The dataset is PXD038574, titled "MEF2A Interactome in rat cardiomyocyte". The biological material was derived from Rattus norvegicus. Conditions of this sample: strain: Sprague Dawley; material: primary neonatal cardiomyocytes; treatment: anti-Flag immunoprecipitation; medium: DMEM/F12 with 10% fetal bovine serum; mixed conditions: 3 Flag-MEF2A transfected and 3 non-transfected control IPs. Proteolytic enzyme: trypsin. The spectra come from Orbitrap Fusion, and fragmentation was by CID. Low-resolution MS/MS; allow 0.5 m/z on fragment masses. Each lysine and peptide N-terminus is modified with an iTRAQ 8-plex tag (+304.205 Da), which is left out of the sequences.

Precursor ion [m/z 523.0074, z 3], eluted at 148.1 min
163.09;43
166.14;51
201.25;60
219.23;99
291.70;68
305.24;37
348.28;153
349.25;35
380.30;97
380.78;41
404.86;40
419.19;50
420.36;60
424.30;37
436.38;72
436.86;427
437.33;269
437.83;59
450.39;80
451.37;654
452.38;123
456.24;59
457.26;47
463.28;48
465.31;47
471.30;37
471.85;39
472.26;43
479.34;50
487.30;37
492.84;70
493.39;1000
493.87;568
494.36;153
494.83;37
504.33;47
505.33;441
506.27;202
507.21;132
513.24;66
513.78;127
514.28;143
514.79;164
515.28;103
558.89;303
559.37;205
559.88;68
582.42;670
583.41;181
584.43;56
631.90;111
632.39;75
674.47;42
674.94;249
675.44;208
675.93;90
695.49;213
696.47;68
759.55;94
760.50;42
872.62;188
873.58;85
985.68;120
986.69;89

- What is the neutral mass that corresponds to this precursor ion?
  1566.000 Da, i.e. (m/z − 1.00728) × 3.

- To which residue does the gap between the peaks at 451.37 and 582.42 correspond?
  Spacing 131.05 -> methionine (M), residue mass 131.04.

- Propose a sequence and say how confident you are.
  IVEILLMK (prob. 0.95)

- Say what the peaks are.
  291.70	y2++
348.28	y3++
380.30	b4++
404.86	y4++
436.86	b5++
451.37	y1
452.38	y1 13C
493.39	b6++
558.89	b7++
582.42	y2
583.41	y2 13C
695.49	y3
696.47	y3 13C
759.55	b4
760.50	b4 13C
872.62	b5
873.58	b5 13C
985.68	b6
986.69	b6 13C

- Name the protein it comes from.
  RNA binding motif protein, X-linked-like-1 (Rbmxl1, D4AE41), residues 34 to 41; number of other genes with the same peptide: 1.

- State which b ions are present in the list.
  b4, b5, b6 and b7.

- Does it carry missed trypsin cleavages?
  Count: 0.

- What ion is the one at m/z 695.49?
  m/z 695.49 represents y3, namely the last 3 residues (LMK), charge 1+.